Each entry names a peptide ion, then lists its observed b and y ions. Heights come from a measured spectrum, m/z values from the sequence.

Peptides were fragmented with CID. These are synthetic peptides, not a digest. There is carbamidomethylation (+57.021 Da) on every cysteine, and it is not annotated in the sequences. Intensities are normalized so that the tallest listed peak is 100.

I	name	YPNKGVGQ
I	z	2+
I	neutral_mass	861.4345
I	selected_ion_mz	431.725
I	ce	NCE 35
Product m/z,norm. int.,label
147.076,7,y1
204.098,13,y2
252.134,2,b4++
261.123,21,b2
280.645,4,b5++
301.666,2,y6++
303.166,4,y3
330.179,5,b6++
350.193,100,y7++
358.690,4,b7++
360.188,3,y4
375.166,6,b3
488.283,8,y5
503.261,3,b4
560.283,2,b5
602.326,45,y6
659.351,33,b6
699.378,34,y7
716.373,12,b7

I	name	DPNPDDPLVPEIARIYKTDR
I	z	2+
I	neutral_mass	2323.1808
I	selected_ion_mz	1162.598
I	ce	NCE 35
Product m/z,norm. int.,label
835.983,86,y14++
893.497,11,y15++
999.536,3,y17++
1056.558,4,y18++
1105.084,100,y19++
1670.959,2,y14

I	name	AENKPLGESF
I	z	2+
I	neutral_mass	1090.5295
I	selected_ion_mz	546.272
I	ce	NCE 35
Product m/z,norm. int.,label
166.086,15,y1
201.087,23,b2
253.118,68,y2
315.130,10,b3
355.695,2,b7++
382.161,3,y3
420.217,3,b8++
439.182,11,y4
443.225,17,b4
446.232,18,y8++
463.733,44,b9++
510.753,5,y9++
552.266,1,y5
649.319,64,y6
653.362,39,b6
710.383,10,b7
777.414,20,y7
839.426,100,b8
891.457,84,y8
926.458,34,b9

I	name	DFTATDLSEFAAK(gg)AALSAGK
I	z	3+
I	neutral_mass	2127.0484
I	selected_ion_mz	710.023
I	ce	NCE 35
Product m/z,norm. int.,label
263.103,10,b2
275.171,2,y3
362.203,9,y4
364.150,7,b3
430.253,4,y8++
435.187,3,b4
465.772,7,y9++
475.287,6,y5
501.291,5,y10++
536.235,3,b5
546.325,9,y6
574.825,3,y11++
617.362,91,y7
639.346,3,y12++
651.262,2,b6
682.862,16,y13++
739.404,6,y14++
756.354,1,b13++
764.346,3,b7
791.873,2,b14++
796.918,16,y15++
827.391,3,b15++
847.441,100,y16++
851.378,5,b8
859.500,4,y8
883.933,87,b16++
927.449,1,b17++
930.537,3,y9
980.421,2,b9
991.479,2,b19++
1001.574,1,y10

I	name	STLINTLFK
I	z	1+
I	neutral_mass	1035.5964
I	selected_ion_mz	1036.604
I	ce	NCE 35
Product m/z,norm. int.,label
294.181,6,y2
302.171,3,b3
407.265,29,y3
415.255,15,b4
508.313,54,y4
529.298,6,b5
622.356,100,y5
630.346,38,b6
735.440,52,y6
743.430,26,b7
848.524,36,y7
890.498,17,b8
949.572,5,y8

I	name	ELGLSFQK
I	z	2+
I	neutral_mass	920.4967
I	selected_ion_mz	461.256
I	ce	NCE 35
Product m/z,norm. int.,label
147.113,15,y1
243.134,7,b2
275.171,16,y2
311.682,6,y5++
340.192,2,y6++
396.734,6,y7++
413.239,12,b4
422.240,100,y3
500.271,39,b5
647.340,17,b6
775.398,38,b7
792.461,2,y7

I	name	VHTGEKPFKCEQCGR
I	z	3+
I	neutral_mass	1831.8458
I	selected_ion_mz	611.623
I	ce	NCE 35
Product m/z,norm. int.,label
237.135,19,b2
338.182,2,b3
405.155,2,y6++
469.203,2,y7++
512.782,1,b9++
520.230,3,y4
524.246,1,b5
591.263,16,y9++
592.798,1,b10++
649.272,4,y5
655.311,11,y10++
657.319,1,b11++
719.832,1,y11++
748.343,31,y12++
749.394,10,b7
798.867,100,y13++
809.303,7,y6
1181.519,3,y9